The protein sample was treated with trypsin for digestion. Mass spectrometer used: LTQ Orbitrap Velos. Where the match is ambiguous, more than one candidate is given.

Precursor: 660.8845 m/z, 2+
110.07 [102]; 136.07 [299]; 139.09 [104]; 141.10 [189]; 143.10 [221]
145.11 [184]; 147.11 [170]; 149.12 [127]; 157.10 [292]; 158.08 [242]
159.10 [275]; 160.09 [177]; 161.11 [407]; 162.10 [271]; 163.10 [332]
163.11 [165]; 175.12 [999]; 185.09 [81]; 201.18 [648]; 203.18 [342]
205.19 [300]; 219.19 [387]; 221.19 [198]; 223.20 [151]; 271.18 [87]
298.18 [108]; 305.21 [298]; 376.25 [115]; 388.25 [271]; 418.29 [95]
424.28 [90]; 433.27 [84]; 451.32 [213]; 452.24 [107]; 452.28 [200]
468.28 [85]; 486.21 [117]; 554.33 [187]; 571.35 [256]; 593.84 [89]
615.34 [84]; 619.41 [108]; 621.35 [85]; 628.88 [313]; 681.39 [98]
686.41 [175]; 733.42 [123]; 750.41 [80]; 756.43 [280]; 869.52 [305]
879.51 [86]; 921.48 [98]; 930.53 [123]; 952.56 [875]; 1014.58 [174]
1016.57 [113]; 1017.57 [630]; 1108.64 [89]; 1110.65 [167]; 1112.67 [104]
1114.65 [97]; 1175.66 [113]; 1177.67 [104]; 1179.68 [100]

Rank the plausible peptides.
[iTRAQ8plex]-M[Oxidation]LGQPSLVR
Posterior probability: 0.98
Other candidates: none

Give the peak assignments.
y1 = 175.12; precursor-64^2 = 628.88; y8 = 869.52; y7 = 756.43; y5 = 571.35; y5-17 = 554.33; b4-64 = 686.41; b4 = 750.41

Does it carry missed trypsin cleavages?
No missed cleavages.